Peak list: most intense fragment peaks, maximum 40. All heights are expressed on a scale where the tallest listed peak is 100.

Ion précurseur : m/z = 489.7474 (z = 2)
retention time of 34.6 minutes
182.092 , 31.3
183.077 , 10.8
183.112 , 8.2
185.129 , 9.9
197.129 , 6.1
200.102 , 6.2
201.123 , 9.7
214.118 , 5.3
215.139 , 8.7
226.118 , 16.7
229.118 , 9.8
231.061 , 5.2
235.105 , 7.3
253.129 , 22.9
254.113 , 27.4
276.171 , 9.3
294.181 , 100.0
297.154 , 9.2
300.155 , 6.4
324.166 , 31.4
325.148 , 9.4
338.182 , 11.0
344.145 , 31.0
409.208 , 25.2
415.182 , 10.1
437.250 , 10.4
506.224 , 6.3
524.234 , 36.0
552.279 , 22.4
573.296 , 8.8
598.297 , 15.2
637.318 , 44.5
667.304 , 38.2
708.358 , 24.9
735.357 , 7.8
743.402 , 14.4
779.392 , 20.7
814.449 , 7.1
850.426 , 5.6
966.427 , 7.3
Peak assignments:
294.181 y2 +FK
409.208 y3 +D
524.234 y4 +D
637.318 y5 +L
708.358 y6 +A
779.392 y7 +A
850.426 y8 +A
200.102 b2 +QA
276.171 y2-H2O
506.224 y4-H2O
182.092 b2-H2O
183.077 b2-NH3
253.129 b3-H2O
254.113 b3-NH3
324.166 b4-H2O
325.148 b4-NH3
437.250 b5-H2O
552.279 b6-H2O
667.304 b7-H2O
185.129 internal AL
201.123 internal LD-CO
214.118 internal AAA
229.118 internal LD
231.061 internal DD
300.155 internal ALD
344.145 internal LDD
415.182 internal ALDD
Rank 1: QAAALDDFK
Estimated confidence: confident
Modified residues: none
Chemical formula: C43H67N11O15
Error: -1.6 ppm
Backbone bonds with an ion: 7 of 8
Observed mass: 977.480 Da
Order not shown by the fragments: F8-K9

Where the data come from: Organism of origin: Leishmania mexicana MHOM/GT/2001/U1103. Recorded for this sample: strain: MHOM/GT/2001/U1103 Cas9 T7; material: flagellar skeletons (axonemes) of promastigotes; genotype: parental (Cas9 T7); extract: detergent- and salt-insoluble flagellar skeleton fraction. The protease here was trypsin. The mass spectrometer used was Q Exactive, with HCD as the fragmentation method.